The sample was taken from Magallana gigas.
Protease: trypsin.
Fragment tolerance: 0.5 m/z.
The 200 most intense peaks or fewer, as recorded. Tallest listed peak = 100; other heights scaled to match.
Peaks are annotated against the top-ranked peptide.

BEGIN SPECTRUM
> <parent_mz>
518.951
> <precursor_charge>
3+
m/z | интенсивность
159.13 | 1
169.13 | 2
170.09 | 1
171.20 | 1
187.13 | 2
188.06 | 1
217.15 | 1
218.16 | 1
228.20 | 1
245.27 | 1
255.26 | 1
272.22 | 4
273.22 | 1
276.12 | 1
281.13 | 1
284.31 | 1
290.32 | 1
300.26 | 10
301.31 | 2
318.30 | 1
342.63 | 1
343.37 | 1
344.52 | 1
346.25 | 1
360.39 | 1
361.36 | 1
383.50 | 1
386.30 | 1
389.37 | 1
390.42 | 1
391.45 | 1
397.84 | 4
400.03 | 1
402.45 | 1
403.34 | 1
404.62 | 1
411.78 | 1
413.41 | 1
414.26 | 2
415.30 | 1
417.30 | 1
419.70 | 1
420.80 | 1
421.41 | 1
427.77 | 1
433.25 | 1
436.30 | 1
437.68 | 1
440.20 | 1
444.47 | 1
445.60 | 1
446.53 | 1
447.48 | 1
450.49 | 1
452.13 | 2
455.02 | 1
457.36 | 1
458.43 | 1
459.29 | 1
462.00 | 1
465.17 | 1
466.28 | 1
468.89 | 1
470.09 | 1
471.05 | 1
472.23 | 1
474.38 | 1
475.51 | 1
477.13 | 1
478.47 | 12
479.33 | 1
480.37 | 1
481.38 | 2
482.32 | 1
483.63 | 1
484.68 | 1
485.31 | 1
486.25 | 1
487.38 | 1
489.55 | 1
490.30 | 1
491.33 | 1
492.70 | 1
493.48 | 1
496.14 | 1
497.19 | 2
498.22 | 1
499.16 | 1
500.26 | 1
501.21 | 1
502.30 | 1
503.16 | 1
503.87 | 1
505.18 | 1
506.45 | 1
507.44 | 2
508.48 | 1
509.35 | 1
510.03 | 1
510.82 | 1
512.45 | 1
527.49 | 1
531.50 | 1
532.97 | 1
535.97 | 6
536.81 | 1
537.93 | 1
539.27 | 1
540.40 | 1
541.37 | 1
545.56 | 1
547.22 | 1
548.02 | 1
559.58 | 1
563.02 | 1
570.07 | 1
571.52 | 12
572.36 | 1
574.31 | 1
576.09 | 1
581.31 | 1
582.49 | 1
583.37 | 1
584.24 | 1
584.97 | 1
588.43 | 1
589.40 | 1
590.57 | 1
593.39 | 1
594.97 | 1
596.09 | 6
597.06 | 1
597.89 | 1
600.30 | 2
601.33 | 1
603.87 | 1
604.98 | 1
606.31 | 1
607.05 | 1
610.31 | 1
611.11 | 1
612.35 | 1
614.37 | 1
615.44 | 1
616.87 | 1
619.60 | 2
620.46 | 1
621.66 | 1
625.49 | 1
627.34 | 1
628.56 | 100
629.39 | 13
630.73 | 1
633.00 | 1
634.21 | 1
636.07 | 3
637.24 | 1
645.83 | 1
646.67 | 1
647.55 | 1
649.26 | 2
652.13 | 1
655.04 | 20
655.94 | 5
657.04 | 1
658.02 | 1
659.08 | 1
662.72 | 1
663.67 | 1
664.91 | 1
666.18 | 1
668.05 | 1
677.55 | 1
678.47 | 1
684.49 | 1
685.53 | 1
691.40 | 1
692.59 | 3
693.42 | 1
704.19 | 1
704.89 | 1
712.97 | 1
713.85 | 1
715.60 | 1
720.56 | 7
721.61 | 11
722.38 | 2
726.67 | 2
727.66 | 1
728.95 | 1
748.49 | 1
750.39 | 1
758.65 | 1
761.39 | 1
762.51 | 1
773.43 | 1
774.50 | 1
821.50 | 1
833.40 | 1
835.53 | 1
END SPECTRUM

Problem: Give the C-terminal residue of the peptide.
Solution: It is arginine (R).

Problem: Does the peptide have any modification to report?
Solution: No, there is none to report.

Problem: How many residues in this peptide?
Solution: Length: 13 residues.

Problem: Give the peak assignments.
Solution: {"478.47": "y8++", "535.97": "y9++ +D", "571.52": "y10++ +A", "628.56": "y11++ +N", "721.61": "y12++ +W", "300.26": "b2+ +LW", "600.30": "b5+ +NAD", "619.60": "y11-H2O++", "272.22": "a2+", "601.33": "b5+ 13C"}

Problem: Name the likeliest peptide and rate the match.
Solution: LWNADDRPLLSVR (almost certain)

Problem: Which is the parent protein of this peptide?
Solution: NAD(P)H oxidase (H2O2-forming) (CGI_10025370, K1REJ8), residues 692 to 704; the same sequence is also encoded elsewhere (other genes: 3).

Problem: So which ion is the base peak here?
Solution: Ion y11++ is the peak at m/z 628.56: the last 11 residues (NADDRPLLSVR), charge 2+.

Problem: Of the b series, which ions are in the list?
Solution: b2 and b5.